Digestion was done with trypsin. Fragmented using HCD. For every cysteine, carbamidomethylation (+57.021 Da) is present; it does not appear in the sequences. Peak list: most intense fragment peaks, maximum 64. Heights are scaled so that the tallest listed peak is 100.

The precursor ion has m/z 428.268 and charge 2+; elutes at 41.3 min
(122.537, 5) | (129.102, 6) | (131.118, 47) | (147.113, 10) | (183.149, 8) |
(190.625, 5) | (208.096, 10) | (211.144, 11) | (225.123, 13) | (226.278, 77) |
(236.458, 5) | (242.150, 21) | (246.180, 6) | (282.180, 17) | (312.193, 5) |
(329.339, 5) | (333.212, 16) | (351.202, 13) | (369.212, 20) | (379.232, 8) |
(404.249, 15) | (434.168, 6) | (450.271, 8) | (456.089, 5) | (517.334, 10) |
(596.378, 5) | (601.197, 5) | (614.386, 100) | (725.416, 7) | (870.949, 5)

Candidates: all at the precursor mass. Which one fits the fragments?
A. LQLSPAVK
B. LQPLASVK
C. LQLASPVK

Answer: B, LQPLASVK. How many b and y ions does each candidate match? 4 for A, 7 for B and 4 for C.

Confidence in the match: 0.99
Peak labels: 129.102 is y1-H2O, 147.113 is y1, 183.149 is internal PL-CO, 211.144 is internal PL, 225.123 is b2-NH3, 242.150 is b2, 246.180 is y2, 282.180 is internal PLA, 333.212 is y3, 369.212 is internal PLAS, 404.249 is y4, 517.334 is y5, 596.378 is y6-H2O, 614.386 is y6, 725.416 is y7-NH3